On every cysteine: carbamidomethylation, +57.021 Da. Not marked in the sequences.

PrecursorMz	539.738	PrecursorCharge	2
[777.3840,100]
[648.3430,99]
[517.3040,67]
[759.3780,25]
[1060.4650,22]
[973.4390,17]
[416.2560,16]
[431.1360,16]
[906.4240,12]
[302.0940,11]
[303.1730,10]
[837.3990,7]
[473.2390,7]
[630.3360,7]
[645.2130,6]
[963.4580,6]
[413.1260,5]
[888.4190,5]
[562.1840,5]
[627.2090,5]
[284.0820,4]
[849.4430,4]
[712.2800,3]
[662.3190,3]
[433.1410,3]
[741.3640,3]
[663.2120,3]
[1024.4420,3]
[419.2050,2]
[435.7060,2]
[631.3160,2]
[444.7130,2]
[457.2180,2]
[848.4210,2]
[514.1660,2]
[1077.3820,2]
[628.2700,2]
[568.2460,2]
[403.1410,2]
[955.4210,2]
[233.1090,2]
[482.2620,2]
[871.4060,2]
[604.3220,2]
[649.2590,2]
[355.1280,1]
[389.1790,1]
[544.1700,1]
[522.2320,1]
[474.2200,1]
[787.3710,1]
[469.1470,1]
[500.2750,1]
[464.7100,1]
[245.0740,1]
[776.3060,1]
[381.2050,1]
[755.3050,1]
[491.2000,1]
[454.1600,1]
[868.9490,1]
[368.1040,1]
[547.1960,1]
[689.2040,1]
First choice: DGEEMTIQR, probability 99%
Modifications: none | Elemental formula: C42H71N13O18S | Theoretical neutral mass: 1077.4761 Da | Cleavages seen: 6 of 8 | Organism: Periconia digitata | Neutral mass: 1077.461 Da
Fragment ions: 303.17 y_2, 416.26 y_3, 517.30 y_4, 648.34 y_5, 777.38 y_6, 906.42 y_7, 302.09 b_3, 431.14 b_4, 776.31 b_7, 500.28 y_4-NH3, 630.34 y_5-H2O, 631.32 y_5-NH3, 759.38 y_6-H2O, 888.42 y_7-H2O, 444.71 y_7-H2O++, 284.08 b_3-H2O, 413.13 b_4-H2O, 544.17 b_5-H2O, 645.21 b_6-H2O, 403.14 a_4

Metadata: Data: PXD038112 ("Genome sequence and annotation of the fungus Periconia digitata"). This sample is of Periconia digitata origin. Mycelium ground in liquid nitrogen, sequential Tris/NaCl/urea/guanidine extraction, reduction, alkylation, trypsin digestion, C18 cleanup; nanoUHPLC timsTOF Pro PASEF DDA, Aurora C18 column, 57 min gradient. Sample conditions: strain: Y3 (CNCM I-4278); material: mycelium. Peptides were produced with trypsin as the protease. The instrument was timsTOF Pro.